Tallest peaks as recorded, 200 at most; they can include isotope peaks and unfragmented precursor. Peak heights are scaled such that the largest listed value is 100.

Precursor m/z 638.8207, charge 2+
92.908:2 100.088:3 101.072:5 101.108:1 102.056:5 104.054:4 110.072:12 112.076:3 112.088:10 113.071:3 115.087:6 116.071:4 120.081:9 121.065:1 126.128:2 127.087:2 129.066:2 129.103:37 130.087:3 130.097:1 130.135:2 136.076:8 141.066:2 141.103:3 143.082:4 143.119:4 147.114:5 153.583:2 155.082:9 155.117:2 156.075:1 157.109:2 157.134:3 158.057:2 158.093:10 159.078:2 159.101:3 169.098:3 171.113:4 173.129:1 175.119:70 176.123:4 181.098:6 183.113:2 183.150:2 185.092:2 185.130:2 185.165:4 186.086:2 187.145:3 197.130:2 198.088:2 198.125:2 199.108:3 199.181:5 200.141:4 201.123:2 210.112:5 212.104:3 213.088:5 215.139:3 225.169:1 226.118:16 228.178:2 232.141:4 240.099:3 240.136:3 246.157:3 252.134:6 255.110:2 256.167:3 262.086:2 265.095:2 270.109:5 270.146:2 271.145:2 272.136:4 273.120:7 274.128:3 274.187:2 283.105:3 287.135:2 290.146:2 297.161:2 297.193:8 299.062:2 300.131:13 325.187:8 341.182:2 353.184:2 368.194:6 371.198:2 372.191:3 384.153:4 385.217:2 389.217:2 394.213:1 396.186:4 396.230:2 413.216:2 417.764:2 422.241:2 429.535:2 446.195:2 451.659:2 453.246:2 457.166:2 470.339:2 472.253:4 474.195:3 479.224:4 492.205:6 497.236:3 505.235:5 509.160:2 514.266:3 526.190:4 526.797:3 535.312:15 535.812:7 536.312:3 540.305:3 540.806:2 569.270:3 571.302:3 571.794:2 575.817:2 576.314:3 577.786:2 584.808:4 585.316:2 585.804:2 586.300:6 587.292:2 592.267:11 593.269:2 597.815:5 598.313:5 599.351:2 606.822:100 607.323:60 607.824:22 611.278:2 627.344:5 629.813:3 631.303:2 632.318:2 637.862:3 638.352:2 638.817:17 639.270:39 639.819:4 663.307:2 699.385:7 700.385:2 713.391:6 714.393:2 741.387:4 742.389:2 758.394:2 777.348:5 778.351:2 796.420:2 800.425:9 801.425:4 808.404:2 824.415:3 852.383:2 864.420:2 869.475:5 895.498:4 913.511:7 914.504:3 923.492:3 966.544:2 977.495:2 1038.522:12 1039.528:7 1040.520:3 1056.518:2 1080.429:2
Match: (fo)-DRLTINM(ox)VDR (85%)
Molecular formula: C51H89N17O19S
Monoisotopic mass: 1275.6241 Da
Matched intensity: 44%
Bond coverage: 8 of 9
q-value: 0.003
Order not fixed by the main ion series: D1-R2
Labelled peaks:
mz,ion
104.054,immonium M
112.088,immonium R-NH3
157.109,y1-H2O+
158.093,y1-NH3+
175.119,y1+
176.123,y1+ isotope
272.136,a2+
273.120,y2-NH3+
283.105,b2-NH3+
290.146,y2+
300.131,b2+
371.198,b6++
372.191,y3-NH3+
385.217,a3+
389.217,y3+
396.186,b3-NH3+
413.216,b3+
472.253,y4-CH4SO+
497.236,b4-NH3+
514.266,b4+
599.351,a5+
606.822,parent-CH4SO++
607.323,parent-CH4SO++ isotope
607.824,parent-CH4SO++ 2nd isotope
627.344,b5+
629.813,parent-H2O++
638.817,parent++
713.391,a6+
714.393,a6+ isotope
741.387,b6+
742.389,b6+ isotope
800.425,y7-CH4SO+
801.425,y7-CH4SO+ isotope
864.420,y7+
913.511,y8-CH4SO+
923.492,b8-CH4SO+
977.495,y8+
1038.522,b9-CH4SO+
1039.528,b9-CH4SO+ isotope

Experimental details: Sample source (organism): Nitrospira moscoviensis. Experimental condition: strain: M-1; genome: NZ_CP011801.1; material: cells; medium: NOB mineral salts medium with nitrite; setting: membrane bioreactor, steady state; extract: membrane protein fraction (DDM solubilised). Digestion enzyme: trypsin. The spectra were recorded on Q Exactive.